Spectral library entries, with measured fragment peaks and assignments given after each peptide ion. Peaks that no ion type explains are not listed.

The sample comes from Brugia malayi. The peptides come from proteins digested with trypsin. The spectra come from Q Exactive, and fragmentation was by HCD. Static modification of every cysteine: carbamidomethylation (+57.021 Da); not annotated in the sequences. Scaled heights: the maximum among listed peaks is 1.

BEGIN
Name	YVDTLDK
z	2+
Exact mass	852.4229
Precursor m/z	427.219
129.10,0.08 = y1-18;
130.09,0.08 = y1-17;
136.08,1.00 = immonium Y;
147.11,0.10 = y1;
189.09,0.04 = internal DT-28;
199.07,0.02 = internal DT-18;
215.10,0.03 = internal VD;
217.08,0.07 = internal DT;
235.14,0.43 = a2;
244.13,0.03 = y2-18;
245.11,0.02 = y2-17;
262.14,0.17 = y2;
263.14,0.06 = b2;
298.14,0.02 = internal VDT-18;
312.15,0.04 = internal DTL-18;
316.15,0.02 = internal VDT;
330.16,0.02 = internal DTL;
375.22,0.05 = y3;
476.27,0.06 = y4;
573.28,0.02 = y5-18;
591.30,0.32 = y5;
690.36,0.11 = y6
END
Certainty: very high, 99%

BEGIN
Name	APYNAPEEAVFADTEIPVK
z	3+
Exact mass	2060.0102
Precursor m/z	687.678
102.06,0.12 = immonium E;
120.08,1.00 = immonium F;
129.10,0.12 = y1-18;
130.09,0.11 = y1-17;
136.08,0.16 = immonium Y;
141.10,0.06 = a2;
147.11,0.24 = y1;
169.13,0.23 = internal PV-28;
191.12,0.09 = internal FA-28;
197.13,0.13 = internal PV;
215.14,0.13 = internal EI-28;
219.11,0.06 = internal FA;
227.10,0.08 = internal PE;
231.10,0.06 = internal TE;
243.13,0.12 = internal EI;
246.18,0.08 = y2;
343.23,0.45 = y3;
356.14,0.09 = internal PEE;
375.17,0.11 = internal PYN;
427.18,0.08 = internal APEE;
446.20,0.14 = b4;
456.32,0.07 = y4;
517.24,0.13 = b5;
801.43,0.15 = y7;
872.38,0.11 = b8;
872.47,0.14 = y8;
943.41,0.15 = b9;
1019.54,0.13 = y9;
1042.48,0.12 = b10
END
Certainty: very high, 99%

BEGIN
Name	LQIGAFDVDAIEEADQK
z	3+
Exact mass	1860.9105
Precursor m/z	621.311
101.07,0.18 = immonium Q;
120.08,0.98 = immonium F;
129.07,0.12 = internal GA;
129.10,0.48 = y1-18;
130.09,0.12 = y1-17;
147.11,0.41 = y1;
157.13,0.17 = internal AI-28;
171.11,0.13 = internal IG;
185.13,0.17 = internal AI;
187.11,0.16 = internal DV-28;
215.10,0.18 = internal DV;
225.12,0.12 = b2-17;
242.15,1.00 = b2;
257.16,0.34 = y2-18;
258.14,0.89 = y2-17;
263.10,0.34 = internal FD;
275.17,0.44 = y2;
286.14,0.12 = internal VDA;
461.23,0.33 = y4;
590.27,0.41 = y5;
719.31,0.89 = y6;
745.38,0.37 = b7;
832.40,0.43 = y7;
959.48,0.15 = b9;
1018.47,0.14 = y9;
1030.51,0.17 = b10
END
Certainty: very high, 99%

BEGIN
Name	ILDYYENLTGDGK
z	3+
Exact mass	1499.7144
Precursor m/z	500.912
102.05,0.19 = immonium E;
129.10,0.31 = y1-18;
130.09,0.08 = y1-17;
136.08,1.00 = immonium Y;
147.11,0.11 = y1;
159.08,0.03 = internal TG;
186.12,0.11 = y2-18;
199.18,0.33 = a2;
200.14,0.08 = internal NL-28;
204.13,0.51 = y2;
227.17,0.15 = b2;
228.13,0.03 = internal NL;
229.12,0.06 = internal LD;
251.10,0.28 = internal DY-28;
265.12,0.06 = internal YE-28;
279.10,0.13 = internal DY;
293.11,0.10 = internal YE;
319.16,0.10 = y3;
342.20,0.26 = b3;
376.18,0.34 = y4;
392.18,0.07 = internal LDY;
442.16,0.08 = internal DYY;
477.23,0.56 = y5;
555.24,0.05 = internal LDYY;
590.31,0.09 = y6;
687.33,0.06 = y7-17;
704.35,0.08 = y7;
797.37,0.05 = b6;
816.37,0.03 = y8-17;
911.41,0.03 = b7
END
Certainty: very high, 99%

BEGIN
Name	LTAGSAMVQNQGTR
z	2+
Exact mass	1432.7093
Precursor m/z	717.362
104.05,0.18 = immonium M;
145.10,0.18 = internal TA-28;
158.09,0.17 = y1-17;
173.09,0.21 = internal TA;
175.12,0.17 = y1;
187.14,0.58 = a2;
197.13,0.57 = b2-18;
198.09,0.49 = internal AGS-18;
215.14,0.19 = b2;
216.10,0.15 = internal AGS;
228.13,0.14 = internal VQ;
268.16,0.46 = b3-18;
342.18,0.16 = internal VQN;
412.22,0.14 = b5-18;
461.25,0.15 = y4;
575.29,0.76 = y5;
703.35,0.94 = y6;
708.85,0.14 = precursor-17^2;
802.42,1.00 = y7;
933.45,0.99 = y8;
1004.49,0.67 = y9;
1091.51,0.19 = y10;
1148.54,0.82 = y11;
1219.58,0.18 = y12;
1220.57,0.23 = y12+i
END
Certainty: very high, 99%